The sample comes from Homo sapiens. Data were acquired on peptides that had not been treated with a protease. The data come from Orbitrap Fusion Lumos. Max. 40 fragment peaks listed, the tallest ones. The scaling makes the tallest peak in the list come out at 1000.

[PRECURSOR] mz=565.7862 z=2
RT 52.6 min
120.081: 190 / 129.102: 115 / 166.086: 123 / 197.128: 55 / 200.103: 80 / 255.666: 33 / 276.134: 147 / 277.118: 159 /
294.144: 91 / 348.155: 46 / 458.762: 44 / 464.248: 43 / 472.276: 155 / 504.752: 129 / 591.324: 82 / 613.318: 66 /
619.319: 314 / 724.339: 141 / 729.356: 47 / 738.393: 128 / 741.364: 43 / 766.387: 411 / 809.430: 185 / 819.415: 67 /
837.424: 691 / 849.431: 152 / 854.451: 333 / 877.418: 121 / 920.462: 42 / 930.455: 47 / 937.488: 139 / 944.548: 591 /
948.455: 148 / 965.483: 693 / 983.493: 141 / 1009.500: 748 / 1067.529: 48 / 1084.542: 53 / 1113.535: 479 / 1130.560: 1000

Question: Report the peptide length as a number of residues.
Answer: A total of 9 residues.

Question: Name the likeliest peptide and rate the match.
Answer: [-17.0265]-QLKEHFAQF
Confidence in the match: 99%
Alternatives: -

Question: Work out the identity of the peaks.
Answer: 120.081 -> imm. F, 166.086 -> y1, 197.128 -> a2, 276.134 -> y2-H2O, 277.118 -> y2-NH3, 294.144 -> y2, 348.155 -> y3-NH3, 464.248 -> b4-H2O, 591.324 -> a5, 619.319 -> b5, 738.393 -> a6, 766.387 -> b6, 809.430 -> a7, 819.415 -> b7-H2O, 837.424 -> b7, 937.488 -> a8, 948.455 -> b8-NH3, 965.483 -> b8, 1130.560 -> p